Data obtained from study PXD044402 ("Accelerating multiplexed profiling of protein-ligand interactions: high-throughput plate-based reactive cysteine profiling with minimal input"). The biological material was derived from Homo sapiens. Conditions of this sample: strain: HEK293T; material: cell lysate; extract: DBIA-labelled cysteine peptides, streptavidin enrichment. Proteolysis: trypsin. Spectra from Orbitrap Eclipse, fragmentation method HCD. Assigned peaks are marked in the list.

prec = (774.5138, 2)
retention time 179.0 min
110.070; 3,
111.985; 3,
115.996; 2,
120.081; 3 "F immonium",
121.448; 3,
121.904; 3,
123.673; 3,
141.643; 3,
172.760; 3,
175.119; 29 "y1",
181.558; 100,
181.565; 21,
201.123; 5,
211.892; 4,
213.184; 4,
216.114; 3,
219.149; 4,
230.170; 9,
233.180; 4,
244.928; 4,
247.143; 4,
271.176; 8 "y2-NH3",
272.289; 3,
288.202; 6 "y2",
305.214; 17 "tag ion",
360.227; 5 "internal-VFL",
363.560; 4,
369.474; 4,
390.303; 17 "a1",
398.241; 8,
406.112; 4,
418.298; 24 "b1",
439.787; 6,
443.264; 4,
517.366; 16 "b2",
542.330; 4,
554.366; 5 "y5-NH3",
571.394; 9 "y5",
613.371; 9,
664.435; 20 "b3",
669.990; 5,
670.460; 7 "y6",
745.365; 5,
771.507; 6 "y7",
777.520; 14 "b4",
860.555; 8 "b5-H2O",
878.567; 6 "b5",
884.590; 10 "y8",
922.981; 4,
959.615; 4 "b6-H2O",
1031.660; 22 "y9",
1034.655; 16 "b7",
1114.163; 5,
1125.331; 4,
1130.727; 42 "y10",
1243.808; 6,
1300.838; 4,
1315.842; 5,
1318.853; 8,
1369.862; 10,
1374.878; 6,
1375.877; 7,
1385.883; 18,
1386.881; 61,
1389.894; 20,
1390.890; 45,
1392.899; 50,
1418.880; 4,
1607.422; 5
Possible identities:
  [TMTpro]-IVFLTVGLLLR 0.99
Modified residues: a TMTpro tag on the N-terminus | Chemical formula: C69[13C]7H131N15[15N]2O16 | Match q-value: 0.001 | From protein: Probable ATP-dependent RNA helicase DHX34 (DHX34, Q14147) | Neutral mass: 1547.013 Da | Order taken from the database: none